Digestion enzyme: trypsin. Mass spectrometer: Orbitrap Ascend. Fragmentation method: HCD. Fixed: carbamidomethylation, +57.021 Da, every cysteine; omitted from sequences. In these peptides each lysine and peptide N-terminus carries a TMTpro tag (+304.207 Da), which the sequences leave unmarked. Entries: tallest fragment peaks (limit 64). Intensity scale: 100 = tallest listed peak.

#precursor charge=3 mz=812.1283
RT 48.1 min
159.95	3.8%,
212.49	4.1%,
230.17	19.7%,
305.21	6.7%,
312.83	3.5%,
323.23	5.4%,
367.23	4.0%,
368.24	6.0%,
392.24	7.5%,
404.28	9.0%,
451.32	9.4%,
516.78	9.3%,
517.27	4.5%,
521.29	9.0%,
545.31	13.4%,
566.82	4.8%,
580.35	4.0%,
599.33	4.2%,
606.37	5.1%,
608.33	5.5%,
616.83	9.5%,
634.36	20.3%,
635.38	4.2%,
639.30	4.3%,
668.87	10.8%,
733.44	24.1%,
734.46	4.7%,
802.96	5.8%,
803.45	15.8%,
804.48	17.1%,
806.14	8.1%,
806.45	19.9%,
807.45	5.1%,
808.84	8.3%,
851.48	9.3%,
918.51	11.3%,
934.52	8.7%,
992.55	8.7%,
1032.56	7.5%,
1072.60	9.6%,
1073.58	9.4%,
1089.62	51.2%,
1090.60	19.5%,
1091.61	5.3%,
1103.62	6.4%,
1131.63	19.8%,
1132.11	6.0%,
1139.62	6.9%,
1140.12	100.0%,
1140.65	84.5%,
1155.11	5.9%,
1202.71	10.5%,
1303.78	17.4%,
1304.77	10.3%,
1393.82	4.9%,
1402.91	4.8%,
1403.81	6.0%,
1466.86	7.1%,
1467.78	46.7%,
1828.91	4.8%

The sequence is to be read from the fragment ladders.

Converting the precursor at m/z 812.1283 (3+) to neutral mass gives 2433.363 Da.

y series, read from the C-terminus, starting from water plus a proton (19.018):
y1 451.32: +432.30 = K(+304.21)
y? 1089.62: +638.30 = an unresolved gap
y? 1202.71: +113.09 = L/I
Delta mass, final y ion to intact peptide (MH+): 1231.66 = an unresolved gap

In the b series, reading runs from the N-terminus and begins at a proton (1.007):
b1 392.24: +391.23 = S with the terminal +304.21
b2 521.29: +129.05 = E
b3 634.36: +113.07 = L/I
b4 733.44: +99.08 = V
b5 804.48: +71.04 = A
b6 918.51: +114.03 = N
b7 1032.56: +114.05 = N
b8 1131.63: +99.07 = V

Between the cleavages of b 1131.63 and y 1202.71, by the precursor mass: 101.04 = T

These steps get as far as SELVANNVTL[638.30]K, leaving the gaps open. Any L could be I.

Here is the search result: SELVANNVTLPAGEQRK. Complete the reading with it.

PAGEQR accounts for the 638.30 gap (calc. 638.314).
Whole peptide: calculated 2433.384 Da, measured 2433.363.

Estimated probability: 0.99
Labelled peaks:
* 451.32 = y1
* 368.24 = y3++
* 1089.62 = y7
* 545.31 = y7++
* 1202.71 = y8
* 1303.78 = y9
* 851.48 = y13++
* 392.24 = b1
* 521.29 = b2
* 634.36 = b3
* 733.44 = b4
* 804.48 = b5
* 918.51 = b6
* 1032.56 = b7
* 1131.63 = b8
* 992.55 = b16++
* 1072.60 = y7-NH3
* 807.45 = y12-NH3++
* 606.37 = a3
* 806.14 = parent-H2O+++
* 806.45 = parent-NH3+++